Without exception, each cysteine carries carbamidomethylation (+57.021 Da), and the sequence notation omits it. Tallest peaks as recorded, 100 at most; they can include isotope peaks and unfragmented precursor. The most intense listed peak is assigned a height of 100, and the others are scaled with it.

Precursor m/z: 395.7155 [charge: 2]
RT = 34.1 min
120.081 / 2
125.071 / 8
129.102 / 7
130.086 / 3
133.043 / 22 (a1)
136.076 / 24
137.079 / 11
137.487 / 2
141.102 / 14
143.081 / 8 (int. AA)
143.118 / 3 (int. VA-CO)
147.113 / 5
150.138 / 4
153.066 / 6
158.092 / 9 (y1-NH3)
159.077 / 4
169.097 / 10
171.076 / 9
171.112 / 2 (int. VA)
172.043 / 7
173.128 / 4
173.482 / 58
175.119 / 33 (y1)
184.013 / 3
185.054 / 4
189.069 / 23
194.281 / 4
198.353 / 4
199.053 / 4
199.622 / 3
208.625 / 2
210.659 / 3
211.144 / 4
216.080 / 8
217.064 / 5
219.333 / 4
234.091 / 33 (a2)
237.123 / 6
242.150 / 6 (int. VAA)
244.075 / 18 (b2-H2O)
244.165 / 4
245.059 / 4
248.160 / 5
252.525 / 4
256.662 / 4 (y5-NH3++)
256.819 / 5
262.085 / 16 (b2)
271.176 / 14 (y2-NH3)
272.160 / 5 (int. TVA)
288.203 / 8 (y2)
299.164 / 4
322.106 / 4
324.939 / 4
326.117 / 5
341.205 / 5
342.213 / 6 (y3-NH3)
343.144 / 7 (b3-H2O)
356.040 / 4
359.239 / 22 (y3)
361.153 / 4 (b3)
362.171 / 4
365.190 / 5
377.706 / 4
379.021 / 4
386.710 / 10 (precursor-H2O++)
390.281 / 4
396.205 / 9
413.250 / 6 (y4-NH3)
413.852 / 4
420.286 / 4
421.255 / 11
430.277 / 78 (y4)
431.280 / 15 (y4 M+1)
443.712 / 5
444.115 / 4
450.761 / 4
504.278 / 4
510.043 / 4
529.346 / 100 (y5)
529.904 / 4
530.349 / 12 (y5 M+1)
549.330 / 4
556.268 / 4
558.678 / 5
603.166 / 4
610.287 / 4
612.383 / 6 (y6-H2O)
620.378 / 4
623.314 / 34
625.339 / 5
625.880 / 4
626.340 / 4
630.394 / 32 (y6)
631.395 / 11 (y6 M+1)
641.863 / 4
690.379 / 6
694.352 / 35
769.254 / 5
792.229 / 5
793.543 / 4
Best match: CTVAALR (99%)
Modifications: only the fixed ones; Elemental formula: C32H59N11O10S; Cleavages seen: 6 of 6

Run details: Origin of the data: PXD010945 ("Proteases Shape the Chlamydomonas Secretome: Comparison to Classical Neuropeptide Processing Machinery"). The sample under study is from Chlamydomonas reinhardtii. Recorded for this sample: material: soluble secretome of mating gametes; extract: SDS-PAGE gel slice, tryptic digest. Cleavage enzyme: trypsin. Instrument used: Orbitrap Fusion. Fragmentation used: HCD.